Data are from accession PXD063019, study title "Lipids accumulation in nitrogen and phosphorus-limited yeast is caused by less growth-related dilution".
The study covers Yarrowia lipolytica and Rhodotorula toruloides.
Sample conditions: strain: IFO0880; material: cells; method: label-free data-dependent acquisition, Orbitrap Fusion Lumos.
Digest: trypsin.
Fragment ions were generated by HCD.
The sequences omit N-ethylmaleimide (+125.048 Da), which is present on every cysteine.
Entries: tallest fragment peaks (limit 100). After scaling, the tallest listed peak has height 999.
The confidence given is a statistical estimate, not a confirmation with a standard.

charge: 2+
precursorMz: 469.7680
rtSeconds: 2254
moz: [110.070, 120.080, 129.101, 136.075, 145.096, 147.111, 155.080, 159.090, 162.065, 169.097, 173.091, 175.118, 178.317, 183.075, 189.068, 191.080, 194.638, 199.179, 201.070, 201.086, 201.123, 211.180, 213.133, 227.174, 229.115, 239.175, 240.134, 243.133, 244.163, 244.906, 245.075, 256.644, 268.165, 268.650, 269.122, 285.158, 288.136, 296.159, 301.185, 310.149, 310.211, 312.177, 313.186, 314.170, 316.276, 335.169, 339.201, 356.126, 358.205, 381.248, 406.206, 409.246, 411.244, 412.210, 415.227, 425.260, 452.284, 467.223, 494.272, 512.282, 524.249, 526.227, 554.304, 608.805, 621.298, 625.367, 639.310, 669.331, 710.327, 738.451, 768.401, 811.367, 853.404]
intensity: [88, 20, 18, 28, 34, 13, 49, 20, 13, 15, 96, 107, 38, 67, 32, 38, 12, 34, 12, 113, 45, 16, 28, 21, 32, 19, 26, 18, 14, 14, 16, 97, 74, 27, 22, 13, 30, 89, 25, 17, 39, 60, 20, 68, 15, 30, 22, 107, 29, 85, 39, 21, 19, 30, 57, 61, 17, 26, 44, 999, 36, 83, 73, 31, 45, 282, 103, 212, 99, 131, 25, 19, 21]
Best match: EAILPGGGPK, near certain, 99%
Mods: none | Formula: C42H71N11O13 | Calculated mass: 937.5233 Da | Error: -2.0 ppm | Share of listed intensity explained: 55% | Backbone bonds with an ion: 8 of 9 | Order not fixed by the main ion series: E1-A2
Annotation:
* 147.111 = y1
* 244.163 = y2
* 301.185 = y3
* 358.205 = y4
* 415.227 = y5
* 512.282 = y6
* 256.644 = y6^2
* 625.367 = y7
* 313.186 = y7^2
* 738.451 = y8
* 201.086 = b2
* 314.170 = b3
* 129.101 = y1-18
* 183.075 = b2-18
* 296.159 = b3-18
* 409.246 = b4-18
* 173.091 = a2
* 155.080 = int. PG
* 199.179 = int. IL-28
* 227.174 = int. IL
* 268.165 = int. LPG
* 269.122 = int. PGGG
* 381.248 = int. ILPG